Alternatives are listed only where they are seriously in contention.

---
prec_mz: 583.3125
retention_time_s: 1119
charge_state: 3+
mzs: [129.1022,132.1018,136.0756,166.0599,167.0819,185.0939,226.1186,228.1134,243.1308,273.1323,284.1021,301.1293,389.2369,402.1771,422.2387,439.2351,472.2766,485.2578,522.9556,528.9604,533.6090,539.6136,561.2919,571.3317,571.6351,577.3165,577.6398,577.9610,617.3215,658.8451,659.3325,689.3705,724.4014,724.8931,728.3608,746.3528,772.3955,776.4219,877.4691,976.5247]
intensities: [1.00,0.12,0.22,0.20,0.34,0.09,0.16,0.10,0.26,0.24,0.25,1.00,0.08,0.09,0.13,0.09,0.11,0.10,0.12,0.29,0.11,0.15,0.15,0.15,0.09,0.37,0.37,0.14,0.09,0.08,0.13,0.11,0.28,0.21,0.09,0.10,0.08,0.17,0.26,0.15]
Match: YHTEKLVTSKGDKEL
ID confidence: near certain
Modified residues: none
Monoisotopic mass: 1746.9152 Da
Precursor error: +0.3 ppm
From protein: Fibrinogen alpha chain (FGA, P02671)
Taxon: Homo sapiens
Order not shown by the fragments: E4-K5, G11-D12, K13-E14
Assigned peaks: {"132.1018": "y1 +L", "389.2369": "y3 +KE", "561.2919": "y5 +GD", "689.3705": "y6 +K", "776.4219": "y7 +S", "877.4691": "y8 +T", "439.2351": "y8^2", "976.5247": "y9 +V", "724.4014": "y13^2", "528.9604": "y14^3 +H", "301.1293": "b2 +YH", "402.1771": "b3 +T", "659.3325": "b5 +EK", "772.3955": "b6 +L", "243.1308": "y2-18", "273.1323": "a2", "577.3165": "precursor-18^3", "577.6398": "precursor-17^3", "472.2766": "TEKL internal", "136.0756": "imm Y", "724.8931": "y13^2+i"}

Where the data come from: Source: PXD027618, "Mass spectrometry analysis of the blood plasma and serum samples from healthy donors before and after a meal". The biological material was derived from Homo sapiens. Conditions of this sample: material: blood serum; clinical group: healthy; extract: endogenous peptides (below 10 kDa ultrafiltrate, C18 desalted). No protease step here; the peptides were measured undigested. Data acquired on Q Exactive HF.